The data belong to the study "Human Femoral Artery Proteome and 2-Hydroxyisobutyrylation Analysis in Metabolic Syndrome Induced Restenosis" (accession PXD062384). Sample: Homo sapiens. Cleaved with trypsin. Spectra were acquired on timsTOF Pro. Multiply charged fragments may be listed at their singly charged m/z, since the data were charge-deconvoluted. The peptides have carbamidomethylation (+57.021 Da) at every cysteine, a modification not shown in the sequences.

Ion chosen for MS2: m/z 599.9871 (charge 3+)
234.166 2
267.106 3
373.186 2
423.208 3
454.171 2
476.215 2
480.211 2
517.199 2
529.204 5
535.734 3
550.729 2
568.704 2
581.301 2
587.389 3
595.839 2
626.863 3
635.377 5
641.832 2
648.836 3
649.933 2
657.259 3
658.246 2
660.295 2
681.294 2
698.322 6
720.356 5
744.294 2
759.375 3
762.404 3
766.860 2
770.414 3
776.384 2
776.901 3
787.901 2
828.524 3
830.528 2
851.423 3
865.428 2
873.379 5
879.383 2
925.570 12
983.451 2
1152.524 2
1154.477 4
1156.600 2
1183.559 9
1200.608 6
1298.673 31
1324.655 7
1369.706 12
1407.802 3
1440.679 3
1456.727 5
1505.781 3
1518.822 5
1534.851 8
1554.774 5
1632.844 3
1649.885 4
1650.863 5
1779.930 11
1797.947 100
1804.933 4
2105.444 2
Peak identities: b4 529.204, y11-NH3 2+ 626.863, y11 2+ 635.377, b5 658.246, b12 2+ 720.356, b13 2+ 776.901, y7 828.524, b7 873.379, y8 925.570, y13-NH3 1518.822, y14-H2O 1632.844, y14 1650.863, parent 1797.947
ID: FDEHQ(deam)SKPEILNLVK
Assignment confidence: 80%
Close rivals: FDEHQSKPEILNLVK with an M+1 precursor [10%]
Protein match: Collagen alpha-3(VI) chain (COL6A3, P12111)
Measured neutral mass: 1796.939 Da